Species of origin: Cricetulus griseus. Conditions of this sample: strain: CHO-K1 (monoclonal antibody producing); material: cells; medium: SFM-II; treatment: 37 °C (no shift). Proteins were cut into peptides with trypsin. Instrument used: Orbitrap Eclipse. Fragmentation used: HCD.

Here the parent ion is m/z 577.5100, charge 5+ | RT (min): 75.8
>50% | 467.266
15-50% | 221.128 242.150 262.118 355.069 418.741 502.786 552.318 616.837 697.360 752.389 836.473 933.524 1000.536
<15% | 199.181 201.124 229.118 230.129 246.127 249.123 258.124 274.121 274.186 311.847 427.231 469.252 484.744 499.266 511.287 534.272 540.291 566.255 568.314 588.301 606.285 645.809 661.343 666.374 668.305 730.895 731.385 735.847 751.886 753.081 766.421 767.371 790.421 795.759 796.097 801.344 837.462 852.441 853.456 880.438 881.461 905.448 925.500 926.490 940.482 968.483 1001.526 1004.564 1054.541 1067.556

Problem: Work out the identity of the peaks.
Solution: 467.27 [y8++], 502.79 [y9++], 616.84 [y11++], 933.52 [y8+], 836.47 [y7+], 418.74 [y7++], 1000.54 [y18++], 242.15 [b3+], 552.32 [y10++], 274.19 [y2+], 730.90 [y13++], 666.37 [y12++], 258.12 [int(AW)], 796.10 [y22+++ 13C], 201.12 [int(LS)], 568.31 [y15+++], 311.85 [y8+++], 881.46 [y24+++], 1004.56 [y9+], 230.13 [int(AW-CO)], 499.27 [b5+], 940.48 [b18++], 229.12 [int(EV)], 795.76 [y22+++], 540.29 [y4+]

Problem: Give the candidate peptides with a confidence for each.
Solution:
1. AAVAWEAGKPLSIEEVEVAPPKAHEVR: 99%